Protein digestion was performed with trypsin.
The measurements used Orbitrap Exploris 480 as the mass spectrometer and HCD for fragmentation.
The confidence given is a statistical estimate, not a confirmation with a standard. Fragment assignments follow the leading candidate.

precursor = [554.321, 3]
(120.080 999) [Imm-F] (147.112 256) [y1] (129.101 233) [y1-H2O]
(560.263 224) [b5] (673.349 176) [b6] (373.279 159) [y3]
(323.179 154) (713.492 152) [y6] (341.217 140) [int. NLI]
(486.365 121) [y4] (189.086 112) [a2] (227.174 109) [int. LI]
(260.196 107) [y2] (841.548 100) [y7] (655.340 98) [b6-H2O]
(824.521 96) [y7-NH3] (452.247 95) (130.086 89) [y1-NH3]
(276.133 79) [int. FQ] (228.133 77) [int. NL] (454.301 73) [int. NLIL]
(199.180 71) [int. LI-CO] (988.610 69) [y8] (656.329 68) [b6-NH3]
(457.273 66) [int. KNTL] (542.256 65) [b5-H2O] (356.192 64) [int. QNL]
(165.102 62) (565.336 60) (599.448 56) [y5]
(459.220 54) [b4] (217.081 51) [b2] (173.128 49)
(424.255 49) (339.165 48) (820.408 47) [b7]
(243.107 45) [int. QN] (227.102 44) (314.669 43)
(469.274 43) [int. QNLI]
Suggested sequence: SEKNTLFQNLILIK
Conf.: secure
Formula: C76H129N19O22 | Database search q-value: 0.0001 | Order taken from the database: S1-E2, K3-N4